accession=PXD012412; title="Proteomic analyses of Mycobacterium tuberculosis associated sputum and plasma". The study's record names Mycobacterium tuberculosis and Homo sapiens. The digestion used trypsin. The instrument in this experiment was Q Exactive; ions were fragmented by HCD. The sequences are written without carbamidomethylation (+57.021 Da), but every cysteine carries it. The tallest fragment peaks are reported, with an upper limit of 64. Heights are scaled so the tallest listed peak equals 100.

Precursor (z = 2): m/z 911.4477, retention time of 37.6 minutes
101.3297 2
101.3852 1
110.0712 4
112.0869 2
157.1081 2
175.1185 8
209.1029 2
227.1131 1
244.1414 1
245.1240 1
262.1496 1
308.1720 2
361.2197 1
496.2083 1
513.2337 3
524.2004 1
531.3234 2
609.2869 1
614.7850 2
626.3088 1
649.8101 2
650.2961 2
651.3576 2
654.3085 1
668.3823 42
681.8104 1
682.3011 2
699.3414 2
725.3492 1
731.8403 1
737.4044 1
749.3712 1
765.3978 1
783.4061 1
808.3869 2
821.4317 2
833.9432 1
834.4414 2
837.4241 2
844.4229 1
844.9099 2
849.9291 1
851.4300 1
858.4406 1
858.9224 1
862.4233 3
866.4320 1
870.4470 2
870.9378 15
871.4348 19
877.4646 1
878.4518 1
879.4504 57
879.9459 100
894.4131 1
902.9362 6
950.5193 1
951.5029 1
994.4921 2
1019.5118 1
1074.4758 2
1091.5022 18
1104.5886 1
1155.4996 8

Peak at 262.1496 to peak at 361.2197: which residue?
Observed difference: 99.0701. Matching residue: valine (V). Residue mass: 99.0684.

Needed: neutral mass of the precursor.
1820.881 Da, the result of (m/z minus 1.00728) times 2.

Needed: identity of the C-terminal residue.
R, that is, arginine.

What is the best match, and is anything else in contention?
RSCHLAM(+15.99)APNHAVVSR [near certain]

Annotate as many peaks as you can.
110.07: immonium H, 112.09: immonium R-NH3, 157.11: y1-H2O, 175.12: y1, 227.11: b2-NH3, 244.14: b2, 245.12: y2-NH3, 262.15: y2, 308.17: internal HAV, 361.22: y3, 524.20: b4-NH3, 531.32: y5, 651.36: y6-NH3, 654.31: b5, 668.38: y6, 681.81: b12^2+, 725.35: b6, 765.40: y7-NH3, 808.39: b7-CH4SO, 879.45: p-CH4SO^2+, 879.95: p-CH4SO^2+ 13C, 902.94: p-NH3^2+, 950.52: y9, 1104.59: y11-CH4SO

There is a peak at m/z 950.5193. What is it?
m/z 950.5193, ion y9, the last 9 residues (APNHAVVSR), charge 1+.

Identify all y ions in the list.
y1, y2, y3, y5, y6 and y9.

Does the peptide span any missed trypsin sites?
1; cleavage was missed after R1.